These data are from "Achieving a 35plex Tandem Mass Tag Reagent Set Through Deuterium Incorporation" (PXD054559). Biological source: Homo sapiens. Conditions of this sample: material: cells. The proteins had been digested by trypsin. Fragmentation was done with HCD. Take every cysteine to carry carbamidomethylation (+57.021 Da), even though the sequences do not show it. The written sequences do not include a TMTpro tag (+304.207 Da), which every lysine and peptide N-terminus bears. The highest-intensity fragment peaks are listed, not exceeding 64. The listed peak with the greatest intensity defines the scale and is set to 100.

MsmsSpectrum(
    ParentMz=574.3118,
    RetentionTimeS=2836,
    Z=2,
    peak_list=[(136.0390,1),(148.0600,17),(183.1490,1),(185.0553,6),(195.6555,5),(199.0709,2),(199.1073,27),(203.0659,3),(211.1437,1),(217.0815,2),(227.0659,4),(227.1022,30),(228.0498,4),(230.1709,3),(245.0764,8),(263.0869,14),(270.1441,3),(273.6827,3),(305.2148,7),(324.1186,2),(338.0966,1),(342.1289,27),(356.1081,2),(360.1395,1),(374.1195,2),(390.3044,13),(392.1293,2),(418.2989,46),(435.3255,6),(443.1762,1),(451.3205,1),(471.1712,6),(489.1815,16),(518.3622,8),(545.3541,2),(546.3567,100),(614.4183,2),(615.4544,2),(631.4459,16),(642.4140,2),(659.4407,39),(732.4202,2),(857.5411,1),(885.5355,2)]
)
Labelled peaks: y1 +E (148.0600), y2 +D (263.0869), y3 +E (392.1293), y4 +P (489.1815), b1 +I (418.2989), b2 +Q (546.3567), b3 +L (659.4407), b5 +PE (885.5355), y2-H2O (245.0764), y3-H2O (374.1195), y4-H2O (471.1712), b3-NH3 (642.4140), a1 (390.3044), a2 (518.3622), a3 (631.4459), a5 (857.5411), int LP-CO (183.1490), int PE-CO (199.1073), int LP (211.1437), int PE (227.1022), int PED-H2O (324.1186), int PED (342.1289), intact tag (305.2148)
Proposed peptide: IQLPEDE (confidence 0.99)
Modifications: only the fixed ones
Calculated mass: 1146.6093 Da
Precursor mass error: -0.2 ppm
Explained intensity: 88%
Cleavages seen: 6 of 6
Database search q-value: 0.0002
From protein: NADH dehydrogenase [ubiquinone] 1 beta subcomplex subunit 11, mitochondrial (NDUFB11, Q9NX14)
Protein positions: 147-153
Species: Homo sapiens
Neutral mass: 1146.609 Da
Order taken from the database: none